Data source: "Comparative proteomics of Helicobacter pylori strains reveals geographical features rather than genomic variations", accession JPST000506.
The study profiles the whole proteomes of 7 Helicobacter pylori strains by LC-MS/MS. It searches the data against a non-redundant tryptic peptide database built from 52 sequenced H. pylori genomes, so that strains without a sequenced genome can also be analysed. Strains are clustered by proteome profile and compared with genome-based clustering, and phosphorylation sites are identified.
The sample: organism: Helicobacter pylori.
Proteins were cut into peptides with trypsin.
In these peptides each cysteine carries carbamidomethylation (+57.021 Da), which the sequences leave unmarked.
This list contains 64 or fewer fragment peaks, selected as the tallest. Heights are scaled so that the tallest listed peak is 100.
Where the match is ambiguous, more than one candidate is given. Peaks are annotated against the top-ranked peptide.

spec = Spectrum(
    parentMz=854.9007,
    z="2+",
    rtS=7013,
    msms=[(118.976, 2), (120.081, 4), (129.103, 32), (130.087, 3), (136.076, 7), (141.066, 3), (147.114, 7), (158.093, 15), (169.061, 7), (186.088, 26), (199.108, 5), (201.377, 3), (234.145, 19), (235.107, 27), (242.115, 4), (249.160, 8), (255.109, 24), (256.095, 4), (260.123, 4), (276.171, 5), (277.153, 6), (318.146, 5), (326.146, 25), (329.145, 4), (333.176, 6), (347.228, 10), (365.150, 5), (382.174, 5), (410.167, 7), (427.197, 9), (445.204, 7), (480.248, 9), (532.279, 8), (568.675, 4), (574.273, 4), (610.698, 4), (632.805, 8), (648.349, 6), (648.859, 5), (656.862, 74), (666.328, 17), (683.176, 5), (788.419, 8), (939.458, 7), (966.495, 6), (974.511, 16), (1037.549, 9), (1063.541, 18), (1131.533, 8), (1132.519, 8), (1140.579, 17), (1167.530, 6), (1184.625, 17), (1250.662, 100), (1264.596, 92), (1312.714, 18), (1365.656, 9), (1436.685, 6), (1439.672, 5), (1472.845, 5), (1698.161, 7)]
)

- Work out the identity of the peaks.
  - y1 +K, 147.114
- y3 +GE, 333.176
- y4 +F, 480.248
- y5 +W, 666.328
- y8 +SSV, 939.458
- y10 +NN, 1167.530
- y11 +P, 1264.596
- y11(2+), 632.805
- y12 +T, 1365.656
- y13 +A, 1436.685
- b2 +NA, 186.088
- b5 +SAT, 445.204
- y1-18, 129.103
- y1-17, 130.087
- b2-17, 169.061
- b3-18, 255.109
- b3-17, 256.095
- b4-18, 326.146
- b5-18, 427.197
- a2, 158.093
- internal-SAT-18, 242.115
- internal-SAT, 260.123
- immonium F, 120.081

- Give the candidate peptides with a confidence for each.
  NASATPNNSSVWFGEK
Confidence: secure, 99%

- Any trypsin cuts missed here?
  Missed sites: 0.

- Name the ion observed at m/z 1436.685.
  Peak m/z 1436.685 -> y13: the last 13 residues (ATPNNSSVWFGEK), charge 1+.